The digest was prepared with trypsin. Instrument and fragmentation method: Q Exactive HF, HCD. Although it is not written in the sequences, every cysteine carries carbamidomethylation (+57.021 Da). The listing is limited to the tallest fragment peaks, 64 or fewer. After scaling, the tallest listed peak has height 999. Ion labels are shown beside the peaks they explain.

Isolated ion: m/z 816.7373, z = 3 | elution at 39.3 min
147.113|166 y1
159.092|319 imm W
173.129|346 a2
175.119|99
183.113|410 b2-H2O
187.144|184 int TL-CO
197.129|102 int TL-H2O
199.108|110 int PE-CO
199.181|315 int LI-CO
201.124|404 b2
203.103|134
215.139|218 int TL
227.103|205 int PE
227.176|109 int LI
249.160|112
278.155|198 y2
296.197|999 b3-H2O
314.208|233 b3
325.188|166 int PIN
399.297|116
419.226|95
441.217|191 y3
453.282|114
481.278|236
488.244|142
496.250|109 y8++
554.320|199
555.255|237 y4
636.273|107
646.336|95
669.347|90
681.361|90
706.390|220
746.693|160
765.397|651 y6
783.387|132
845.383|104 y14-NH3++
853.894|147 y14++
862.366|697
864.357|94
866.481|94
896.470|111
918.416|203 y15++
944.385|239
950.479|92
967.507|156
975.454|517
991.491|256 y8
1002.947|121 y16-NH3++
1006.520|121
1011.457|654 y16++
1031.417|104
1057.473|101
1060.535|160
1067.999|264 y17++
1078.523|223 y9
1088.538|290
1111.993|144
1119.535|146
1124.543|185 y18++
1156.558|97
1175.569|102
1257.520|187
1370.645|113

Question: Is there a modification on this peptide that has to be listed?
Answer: No modification to report.

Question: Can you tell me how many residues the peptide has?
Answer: 20 residues long.

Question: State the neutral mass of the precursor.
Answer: Subtract 1.00728 from the m/z and multiply the result by 3: 2447.190 Da.

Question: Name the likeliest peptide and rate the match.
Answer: VTLIWENRNEDSPEPINYMK
P(correct): 99%

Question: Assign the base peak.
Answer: mz=296.197; ion=b3-H2O; description=the first 3 residues (VTL), charge 1+ after loss of water